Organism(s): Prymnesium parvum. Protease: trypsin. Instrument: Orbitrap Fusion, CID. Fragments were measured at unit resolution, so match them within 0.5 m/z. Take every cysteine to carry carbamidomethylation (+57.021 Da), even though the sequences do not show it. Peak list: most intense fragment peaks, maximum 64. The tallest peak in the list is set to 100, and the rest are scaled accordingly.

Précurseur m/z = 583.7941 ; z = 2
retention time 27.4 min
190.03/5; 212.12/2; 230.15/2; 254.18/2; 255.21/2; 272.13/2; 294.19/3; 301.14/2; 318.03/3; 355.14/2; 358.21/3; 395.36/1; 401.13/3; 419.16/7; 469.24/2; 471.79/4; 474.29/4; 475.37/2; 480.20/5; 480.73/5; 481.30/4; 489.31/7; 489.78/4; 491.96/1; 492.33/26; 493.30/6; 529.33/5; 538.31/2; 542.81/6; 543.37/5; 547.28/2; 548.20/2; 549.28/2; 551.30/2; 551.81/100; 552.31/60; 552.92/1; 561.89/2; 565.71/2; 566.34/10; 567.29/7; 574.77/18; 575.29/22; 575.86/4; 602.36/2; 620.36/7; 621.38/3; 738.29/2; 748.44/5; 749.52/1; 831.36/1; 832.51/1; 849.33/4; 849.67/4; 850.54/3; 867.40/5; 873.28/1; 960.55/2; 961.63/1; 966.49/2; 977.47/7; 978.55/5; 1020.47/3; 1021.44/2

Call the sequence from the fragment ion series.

The precursor appears at m/z 583.7941 with charge 2+; its neutral mass is 1165.574 Da.

From a start of water plus a proton (19.018), the y ions read from the C-terminal end:
y2 294.19: +275.17 = a gap (could be C(+57.02) + D, or F + K/Q, or K/Q + M(+15.99), in either order)
y4 492.33: +198.14 = a gap (could be P + T, or V + V, in either order)
y5 620.36: +128.03 = K/Q
y6 748.44: +128.08 = K/Q
y8 977.47: +229.03 = a gap (could be D + N, or K/Q + T, in either order)
Beyond the last y ion, up to the whole peptide (MH+): 189.11 = residues left unassigned

b fragments, read from the N-terminus, starting with one proton (1.007):
b? 190.03: +189.02 = residues left unassigned
b? 318.03: +128.00 = K/Q
b? 419.16: +101.13 = T
b? 1020.47: +601.31 = residues left unassigned
From the end of the b ladder to the whole peptide (MH+, less water): 128.10 = K/Q

Joining the ladders at b 1020.47 and y 294.19: 147.07 = F

What the steps support is [gap 189.02](K/Q)T(K/Q)(K/Q)[gap 198.14]F(K/Q); they leave the rest open.

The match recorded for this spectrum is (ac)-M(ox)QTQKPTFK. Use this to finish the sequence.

The gap of 189.02 is (ac)-M(ox), calculated 189.046.
The gap of 198.14 is PT, calculated 198.100.
The peptide's calculated mass is 1165.580 Da.

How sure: high, 99%
Identified fragments: 190.03 (b1+) | 294.19 (y2+) | 318.03 (b2+) | 401.13 (b3-H2O+) | 419.16 (b3+) | 474.29 (y4-H2O+) | 489.31 (y8++) | 492.33 (y4+) | 493.30 (y4+ isotope) | 529.33 (b4-H2O+) | 574.77 (precursor-H2O++) | 602.36 (y5-H2O+) | 620.36 (y5+) | 621.38 (y5+ isotope) | 748.44 (y6+) | 749.52 (y6+ isotope) | 960.55 (y8-NH3+) | 961.63 (y8-NH3+ isotope) | 977.47 (y8+) | 978.55 (y8+ isotope) | 1020.47 (b8+)